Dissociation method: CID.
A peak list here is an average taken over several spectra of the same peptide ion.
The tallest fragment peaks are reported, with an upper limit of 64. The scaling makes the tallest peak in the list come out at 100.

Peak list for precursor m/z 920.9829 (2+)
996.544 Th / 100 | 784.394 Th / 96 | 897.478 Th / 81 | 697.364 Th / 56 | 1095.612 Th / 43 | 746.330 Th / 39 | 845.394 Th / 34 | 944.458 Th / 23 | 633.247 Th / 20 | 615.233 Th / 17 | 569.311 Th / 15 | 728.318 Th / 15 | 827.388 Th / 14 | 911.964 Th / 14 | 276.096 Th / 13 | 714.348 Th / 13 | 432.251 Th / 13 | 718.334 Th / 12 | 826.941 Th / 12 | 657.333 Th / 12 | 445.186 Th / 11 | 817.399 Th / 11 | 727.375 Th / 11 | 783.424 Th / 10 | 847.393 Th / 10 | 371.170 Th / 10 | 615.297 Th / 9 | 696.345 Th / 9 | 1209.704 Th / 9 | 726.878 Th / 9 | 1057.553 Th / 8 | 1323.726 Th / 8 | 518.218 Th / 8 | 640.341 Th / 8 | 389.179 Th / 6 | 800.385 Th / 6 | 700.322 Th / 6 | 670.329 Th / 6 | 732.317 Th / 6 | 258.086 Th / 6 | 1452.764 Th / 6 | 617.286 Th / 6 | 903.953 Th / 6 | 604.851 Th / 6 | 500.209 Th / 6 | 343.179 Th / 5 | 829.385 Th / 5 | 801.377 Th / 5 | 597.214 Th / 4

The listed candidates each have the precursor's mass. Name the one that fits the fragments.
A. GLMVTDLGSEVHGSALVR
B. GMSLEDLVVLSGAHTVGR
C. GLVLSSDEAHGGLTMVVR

Choice B (GMSLEDLVVLSGAHTVGR). Series b and y, matched ions: 3 for A, 22 for B and 2 for C.

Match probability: 0.99
Fragment assignments: b3-H2O+ 258.086; b3+ 276.096; b4-H2O+ 371.170; b4+ 389.179; y4+ 432.251; int SLED 445.186; b5-H2O+ 500.209; b5+ 518.218; y5+ 569.311; y12++ 604.851; b6-H2O+ 615.233; b6+ 633.247; y6+ 640.341; b14-H2O++ 696.345; y7+ 697.364; a7+ 718.334; y14++ 726.878; y14++ iso1 727.375; b7-H2O+ 728.318; b7+ 746.330; y15++ 783.424; y8+ 784.394; a8+ 817.399; y16++ 826.941; b8-H2O+ 827.388; b8+ 845.394; y9+ 897.478; precursor-H2O++ 911.964; b9+ 944.458; y10+ 996.544; b10+ 1057.553; y11+ 1095.612; y13+ 1323.726; y14+ 1452.764